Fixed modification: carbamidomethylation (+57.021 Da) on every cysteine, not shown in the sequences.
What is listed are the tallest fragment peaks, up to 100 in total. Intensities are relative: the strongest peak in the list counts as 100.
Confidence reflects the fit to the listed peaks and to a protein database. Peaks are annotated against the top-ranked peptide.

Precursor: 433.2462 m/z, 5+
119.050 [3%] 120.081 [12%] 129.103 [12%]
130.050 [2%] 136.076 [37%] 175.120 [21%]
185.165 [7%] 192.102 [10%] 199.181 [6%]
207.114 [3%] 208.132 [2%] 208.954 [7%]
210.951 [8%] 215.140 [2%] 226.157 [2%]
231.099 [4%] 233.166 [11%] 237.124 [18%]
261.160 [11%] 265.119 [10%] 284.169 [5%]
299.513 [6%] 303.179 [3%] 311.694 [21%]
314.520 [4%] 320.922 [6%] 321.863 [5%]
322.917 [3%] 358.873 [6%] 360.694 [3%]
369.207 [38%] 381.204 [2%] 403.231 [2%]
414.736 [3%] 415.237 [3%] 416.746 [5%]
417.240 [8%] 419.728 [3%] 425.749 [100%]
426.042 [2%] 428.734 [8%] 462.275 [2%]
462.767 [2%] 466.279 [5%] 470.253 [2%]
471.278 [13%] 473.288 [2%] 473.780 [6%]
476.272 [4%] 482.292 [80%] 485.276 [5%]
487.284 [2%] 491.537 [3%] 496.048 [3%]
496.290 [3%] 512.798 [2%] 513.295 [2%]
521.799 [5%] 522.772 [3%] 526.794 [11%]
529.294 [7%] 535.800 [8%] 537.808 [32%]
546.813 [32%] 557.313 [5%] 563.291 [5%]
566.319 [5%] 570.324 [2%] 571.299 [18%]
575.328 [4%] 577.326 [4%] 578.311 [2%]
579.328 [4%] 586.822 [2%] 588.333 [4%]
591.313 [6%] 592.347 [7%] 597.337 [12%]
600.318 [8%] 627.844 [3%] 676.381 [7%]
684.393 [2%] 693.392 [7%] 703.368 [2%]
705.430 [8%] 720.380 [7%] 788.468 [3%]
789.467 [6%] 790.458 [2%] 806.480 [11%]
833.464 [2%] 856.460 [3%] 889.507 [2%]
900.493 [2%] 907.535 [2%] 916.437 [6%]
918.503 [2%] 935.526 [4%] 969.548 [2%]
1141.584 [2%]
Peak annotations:
y1 175.12
y3 466.28
y4(2+) 311.69
y4(3+) 208.13
y5(2+) 369.21
y6(2+) 425.75
y6(3+) 284.17
y7(2+) 482.29
y7(3+) 321.86
y8(2+) 546.81
y9(2+) 597.34
b2 265.12
b4(2+) 261.16
b7 856.46
b7(2+) 428.73
b8 969.55
b8(2+) 485.28
b9(2+) 535.80
b10(2+) 600.32
b14(3+) 566.32
y4-NH3(2+) 303.18
y5-NH3 720.38
y5-NH3(2+) 360.69
y6-NH3 833.46
y6-H2O(2+) 416.75
y6-NH3(2+) 417.24
y7-H2O(2+) 473.29
y7-NH3(2+) 473.78
y8-H2O(2+) 537.81
y9-H2O(2+) 588.33
b7-H2O(2+) 419.73
b8-H2O(2+) 476.27
b9-H2O(2+) 526.79
b10-H2O(2+) 591.31
a2 237.12
int. LT 215.14
int. TE 231.10
immonium F 120.08
immonium Y 136.08
Sequence: YTKKTSFLTELIDRYKR (prob. 99%)
Modified residues: none | Precursor error: +2.3 ppm | Intensity explained: 67% | Bonds covered: 11 of 16 | Protein: Serine/threonine-protein kinase 25 (STK25, O00506) | Taxon: Homo sapiens | Observed mass: 2161.195 Da | Stretches of unproven order: Y1-T2, T5-F7, Y15-K16

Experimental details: The sample derives from Homo sapiens. Protease for the digest: trypsin. Fragment ions were generated by HCD.